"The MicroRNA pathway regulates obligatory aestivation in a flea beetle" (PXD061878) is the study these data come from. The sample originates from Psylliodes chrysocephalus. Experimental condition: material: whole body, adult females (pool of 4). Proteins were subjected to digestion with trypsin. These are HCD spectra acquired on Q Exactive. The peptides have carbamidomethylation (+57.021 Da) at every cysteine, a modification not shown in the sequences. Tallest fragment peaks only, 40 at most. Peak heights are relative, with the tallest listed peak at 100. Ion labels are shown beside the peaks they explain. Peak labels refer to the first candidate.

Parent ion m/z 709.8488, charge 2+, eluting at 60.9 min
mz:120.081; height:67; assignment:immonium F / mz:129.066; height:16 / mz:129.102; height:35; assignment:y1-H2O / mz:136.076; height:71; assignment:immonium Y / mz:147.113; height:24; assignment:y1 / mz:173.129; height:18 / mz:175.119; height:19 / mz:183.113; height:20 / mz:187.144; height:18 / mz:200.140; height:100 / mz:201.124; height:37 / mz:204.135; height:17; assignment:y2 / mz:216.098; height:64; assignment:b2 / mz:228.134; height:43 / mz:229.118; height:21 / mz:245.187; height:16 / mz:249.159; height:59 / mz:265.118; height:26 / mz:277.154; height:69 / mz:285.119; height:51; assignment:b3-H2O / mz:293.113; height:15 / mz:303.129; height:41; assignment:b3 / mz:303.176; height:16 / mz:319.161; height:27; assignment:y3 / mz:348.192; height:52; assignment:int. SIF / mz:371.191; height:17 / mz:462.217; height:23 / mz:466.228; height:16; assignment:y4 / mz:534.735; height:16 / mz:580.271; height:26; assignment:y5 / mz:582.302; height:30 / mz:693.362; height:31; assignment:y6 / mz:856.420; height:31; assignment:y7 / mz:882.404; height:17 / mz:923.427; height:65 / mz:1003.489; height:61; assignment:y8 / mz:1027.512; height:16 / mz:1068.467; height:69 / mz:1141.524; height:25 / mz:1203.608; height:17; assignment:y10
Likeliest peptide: TNSIFYLNFDGK [99%]
Theoretical neutral mass: 1417.6878 Da | Error: -3.3 ppm | Matched intensity: 45% | Bond coverage: 10 of 11 | Protein: acylaminoacyl-peptidase (PSYICH_LOCUS15112, A0A9P0GGJ1) | Residues: 249-260 | Taxon: Psylliodes chrysocephalus | Neutral mass: 1417.683 Da | Residues whose order the peaks leave open: T1-N2